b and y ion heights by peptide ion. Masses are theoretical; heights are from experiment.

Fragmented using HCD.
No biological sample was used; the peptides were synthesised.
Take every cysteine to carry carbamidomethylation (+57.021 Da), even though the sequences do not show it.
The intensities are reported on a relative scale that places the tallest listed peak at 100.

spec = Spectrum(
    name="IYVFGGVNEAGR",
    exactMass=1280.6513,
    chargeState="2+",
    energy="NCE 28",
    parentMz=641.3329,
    peak_mz=np.array([906.443, 277.155, 759.374, 1005.511, 376.223, 702.353, 546.263, 1168.575, 453.725, 503.259, 303.178, 645.331, 232.140, 432.220, 584.791, 523.292, 175.119, 736.403]),
    relInt=np.array([100.0, 78.3, 61.6, 58.1, 22.7, 14.2, 10.8, 7.9, 7.8, 6.1, 5.5, 4.8, 3.7, 3.1, 1.6, 0.9, 0.9, 0.5]),
    ann=["y9", "b2", "y8", "y10", "b3", "y7", "y5", "y11", "y9(2+)", "y10(2+)", "y3", "y6", "y2", "y4", "y11(2+)", "b4", "y1", "b7"]
)

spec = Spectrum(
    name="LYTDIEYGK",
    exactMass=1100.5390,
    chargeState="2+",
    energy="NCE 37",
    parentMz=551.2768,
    peak_mz=np.array([367.198, 825.399, 204.134, 496.240, 609.324, 724.351, 277.155, 147.113, 988.462, 493.229, 378.202, 413.203]),
    relInt=np.array([100.0, 53.7, 46.4, 31.1, 27.2, 18.0, 16.6, 16.2, 13.1, 3.8, 2.4, 1.3]),
    ann=["y3", "y7", "y2", "y4", "y5", "y6", "b2", "y1", "y8", "b4", "b3", "y7(2+)"]
)

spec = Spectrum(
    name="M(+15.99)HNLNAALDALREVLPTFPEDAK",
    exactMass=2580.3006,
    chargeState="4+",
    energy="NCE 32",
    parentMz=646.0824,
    peak_mz=np.array([782.899, 559.272, 733.364, 839.441, 904.441, 452.724, 706.341, 768.346, 218.150, 697.309, 850.946, 907.488, 807.388, 285.102, 147.113, 349.158, 384.677, 626.271, 333.177, 313.639, 534.251, 512.229, 938.491, 399.145, 280.140, 793.433, 978.525, 701.372, 353.674]),
    relInt=np.array([100.0, 97.8, 86.0, 72.9, 71.6, 51.7, 36.2, 32.7, 28.2, 25.1, 24.6, 22.3, 20.8, 18.8, 16.3, 15.3, 14.9, 13.1, 12.4, 12.3, 12.0, 10.4, 9.3, 9.3, 8.6, 8.3, 8.2, 7.5, 7.0]),
    ann=["b14(2+)", "y5", "b13(2+)", "b15(2+)", "y8", "y8(2+)", "y6", "b7", "y2", "b6", "y15(2+)", "y16(2+)", "y7", "b2", "y1", "b6(2+)", "b7(2+)", "b5", "y3", "b5(2+)", "b10(2+)", "b4", "b17(2+)", "b3", "y5(2+)", "y14(2+)", "y18(2+)", "y12(2+)", "y6(2+)"]
)

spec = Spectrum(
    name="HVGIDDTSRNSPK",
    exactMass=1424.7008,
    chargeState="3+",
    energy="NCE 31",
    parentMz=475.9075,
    peak_mz=np.array([595.294, 644.828, 237.135, 395.214, 591.779, 452.728, 244.166, 147.113, 637.294, 522.267, 1019.475, 510.241, 548.263, 688.374, 566.783, 789.421]),
    relInt=np.array([100.0, 44.7, 33.7, 32.1, 26.4, 16.3, 15.8, 14.9, 12.6, 10.2, 9.9, 7.7, 6.9, 6.3, 6.0, 4.7]),
    ann=["y11(2+)", "y12(2+)", "b2", "y7(2+)", "b11(2+)", "y8(2+)", "y2", "y1", "b6", "b5", "y9", "y9(2+)", "b10(2+)", "y6", "y10(2+)", "y7"]
)

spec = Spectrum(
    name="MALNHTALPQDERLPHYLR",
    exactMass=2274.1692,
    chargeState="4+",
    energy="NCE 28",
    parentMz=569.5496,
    peak_mz=np.array([712.376, 475.250, 475.253, 715.383, 663.849, 739.356, 739.364, 663.332, 691.704, 542.307, 852.440, 768.918, 599.820, 804.436, 203.085, 854.960, 654.010, 512.948, 370.181, 615.995, 668.318, 175.119, 539.279, 567.271, 451.266]),
    relInt=np.array([100.0, 72.6, 72.6, 48.6, 47.9, 44.3, 44.3, 43.8, 24.4, 22.6, 19.5, 13.2, 12.3, 11.7, 11.2, 9.2, 9.0, 7.4, 7.2, 6.4, 5.4, 5.1, 3.8, 3.8, 2.9]),
    ann=["y11(2+)", "b9(2+)", "y11(3+)", "y18(3+)", "y10(2+)", "b7", "b13(2+)", "b17(3+)", "y17(3+)", "y8(2+)", "b8", "y12(2+)", "y9(2+)", "y13(2+)", "b2", "y14(2+)", "y16(3+)", "y12(3+)", "b7(2+)", "y15(3+)", "b6", "y1", "b10(2+)", "b5", "y3"]
)

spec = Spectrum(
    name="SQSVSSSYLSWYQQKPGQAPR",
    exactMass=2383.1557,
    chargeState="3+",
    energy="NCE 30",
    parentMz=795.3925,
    peak_mz=np.array([625.342, 216.098, 991.990, 1085.040, 723.368, 904.958, 1009.554, 948.474, 303.130, 1172.617, 1041.524, 1445.728, 175.119, 753.437, 272.172, 779.910, 881.495, 679.852, 1358.696, 861.442, 343.209]),
    relInt=np.array([100.0, 77.4, 68.3, 40.0, 35.3, 29.6, 28.1, 26.4, 25.6, 25.0, 24.1, 24.0, 23.5, 20.0, 20.0, 18.2, 17.7, 14.2, 11.8, 10.7, 7.1]),
    ann=["y6", "b2", "y17(2+)", "y19(2+)", "y12(2+)", "y15(2+)", "y9", "y16(2+)", "b3", "y10", "y18(2+)", "y12", "y1", "y7", "y2", "y13(2+)", "y8", "y11(2+)", "y11", "y14(2+)", "y3"]
)

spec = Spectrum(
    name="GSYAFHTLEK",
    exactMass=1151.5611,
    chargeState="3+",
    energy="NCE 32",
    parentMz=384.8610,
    peak_mz=np.array([627.346, 490.287, 314.177, 147.113, 423.229, 387.711, 145.061, 774.414, 276.155, 389.239, 845.452, 439.214, 504.761, 308.124]),
    relInt=np.array([100.0, 95.9, 90.8, 86.8, 66.7, 64.7, 55.8, 44.3, 38.2, 30.7, 26.2, 14.9, 13.6, 2.9]),
    ann=["y5", "y4", "y5(2+)", "y1", "y7(2+)", "y6(2+)", "b2", "y6", "y2", "y3", "y7", "b8(2+)", "y8(2+)", "b3"]
)